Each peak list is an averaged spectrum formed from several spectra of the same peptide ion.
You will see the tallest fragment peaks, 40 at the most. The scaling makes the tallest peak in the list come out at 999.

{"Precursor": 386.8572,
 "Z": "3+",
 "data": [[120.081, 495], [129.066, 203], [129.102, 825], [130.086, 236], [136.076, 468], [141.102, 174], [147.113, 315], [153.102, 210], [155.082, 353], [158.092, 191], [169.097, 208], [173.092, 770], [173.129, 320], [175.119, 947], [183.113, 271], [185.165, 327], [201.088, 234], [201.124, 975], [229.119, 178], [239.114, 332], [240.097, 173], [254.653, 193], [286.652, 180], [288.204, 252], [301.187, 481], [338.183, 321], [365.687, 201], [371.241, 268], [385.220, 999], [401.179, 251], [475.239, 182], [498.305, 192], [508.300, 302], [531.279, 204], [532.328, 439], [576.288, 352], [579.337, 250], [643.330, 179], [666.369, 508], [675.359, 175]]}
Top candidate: AEDLSAHLM[Oxidation]R, 99%
Chemical formula: C47H79N15O17S
Calculated mass: 1157.5499 Da
Matched intensity: 30%
Bond coverage: 5 of 9
Source protein: 3-ketoacyl-CoA thiolase FadA (fadA, P21151)
Protein positions: 27-36
Taxon: Escherichia coli
Residues the ladder does not order: A1-E2, D3-L4, H7-M9
Peak annotations: 175.119 -> y1 | 173.092 -> a2 | 666.369 -> y6-CH4SO | 508.300 -> y4-CH4SO | 371.241 -> y3-CH4SO | 579.337 -> y5-CH4SO | 201.088 -> b2 | 365.687 -> y6 2+ | 254.653 -> y4-CH4SO 2+ | 158.092 -> y1-NH3 | 286.652 -> y4 2+ | 643.330 -> y5

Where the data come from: The sample derives from Escherichia coli. Fragmentation: HCD.